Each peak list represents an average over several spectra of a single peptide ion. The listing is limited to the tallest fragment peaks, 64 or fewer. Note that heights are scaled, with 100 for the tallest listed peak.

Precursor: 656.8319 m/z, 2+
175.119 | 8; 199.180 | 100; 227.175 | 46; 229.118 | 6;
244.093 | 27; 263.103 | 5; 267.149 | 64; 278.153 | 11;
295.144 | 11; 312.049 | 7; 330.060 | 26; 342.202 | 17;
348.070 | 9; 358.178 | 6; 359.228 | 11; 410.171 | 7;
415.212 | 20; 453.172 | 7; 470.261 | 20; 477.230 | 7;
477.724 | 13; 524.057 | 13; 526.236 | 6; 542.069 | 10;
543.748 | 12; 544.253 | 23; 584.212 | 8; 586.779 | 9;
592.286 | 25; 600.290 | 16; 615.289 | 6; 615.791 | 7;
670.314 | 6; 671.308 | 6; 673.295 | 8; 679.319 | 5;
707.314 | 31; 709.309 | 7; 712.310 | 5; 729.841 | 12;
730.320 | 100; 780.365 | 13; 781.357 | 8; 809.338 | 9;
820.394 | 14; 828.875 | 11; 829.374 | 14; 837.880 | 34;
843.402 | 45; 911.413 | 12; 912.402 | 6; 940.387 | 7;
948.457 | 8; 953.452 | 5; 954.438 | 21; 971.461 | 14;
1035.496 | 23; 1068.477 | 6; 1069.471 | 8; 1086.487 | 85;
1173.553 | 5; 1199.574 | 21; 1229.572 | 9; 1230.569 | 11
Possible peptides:
- ILDQLGEEHMK, probability 0.99
Calculated monoisotopic mass: 1311.6493 Da
From protein: Phosphopentomutase (deoB, P0A6K6)
Residues: 152-162
Species: Escherichia coli
Ion assignments: 199.180 (a2); 227.175 (b2); 229.118 (internal-LD); 244.093 (internal-DQ); 278.153 (y2); 342.202 (b3); 415.212 (y3); 453.172 (internal-GEEH); 470.261 (b4); 477.230 (y8-H2O++); 477.724 (y8-NH3++); 526.236 (y4-H2O); 543.748 (y9++); 544.253 (y4); 600.290 (y10++); 673.295 (y5); 712.310 (y6-H2O); 730.320 (y6); 843.402 (y7); 953.452 (y8-H2O); 954.438 (y8-NH3); 971.461 (y8); 1068.477 (y9-H2O); 1069.471 (y9-NH3); 1086.487 (y9); 1199.574 (y10)

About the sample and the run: Origin (species): Escherichia coli. Fragmentation by HCD.